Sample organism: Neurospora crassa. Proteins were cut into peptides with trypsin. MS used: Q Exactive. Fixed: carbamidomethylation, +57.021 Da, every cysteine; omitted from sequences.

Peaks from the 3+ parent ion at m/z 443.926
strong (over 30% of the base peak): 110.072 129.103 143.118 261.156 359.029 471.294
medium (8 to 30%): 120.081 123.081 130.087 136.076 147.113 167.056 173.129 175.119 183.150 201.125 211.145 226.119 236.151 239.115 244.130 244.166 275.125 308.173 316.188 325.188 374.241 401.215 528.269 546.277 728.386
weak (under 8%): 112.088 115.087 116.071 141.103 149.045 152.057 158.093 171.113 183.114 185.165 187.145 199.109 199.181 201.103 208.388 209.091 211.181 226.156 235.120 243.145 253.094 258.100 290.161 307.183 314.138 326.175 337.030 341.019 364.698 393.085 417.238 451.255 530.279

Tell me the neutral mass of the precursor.
Neutral mass: 1328.756 Da; formula: (m/z − 1.00728) × 3.

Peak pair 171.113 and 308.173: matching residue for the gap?
A gap of 137.060 fits histidine (H), residue mass 137.059.

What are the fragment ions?
110.072: immonium H, 129.103: y1-H2O, 130.087: y1-NH3, 143.118: a2, 147.113: y1, 171.113: b2, 236.151: y4++, 243.145: y2-H2O, 244.130: y2-NH3, 261.156: y2, 290.161: b3-H2O, 308.173: b3, 325.188: PLN internal, 364.698: b7-H2O++, 374.241: y3, 471.294: y4, 528.269: b5-H2O, 546.277: b5, 728.386: b7-H2O

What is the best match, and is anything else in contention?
{"GIHHTISIPLNK": 0.99}

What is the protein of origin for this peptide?
Protein arg-6, mitochondrial (arg-6, P54898), residues 771 to 782.

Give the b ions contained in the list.
b2, b3 and b5.

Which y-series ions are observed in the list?
y1, y2, y3 and y4.

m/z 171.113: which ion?
That peak, m/z 171.113, is b2: the first 2 residues (GI), charge 1+.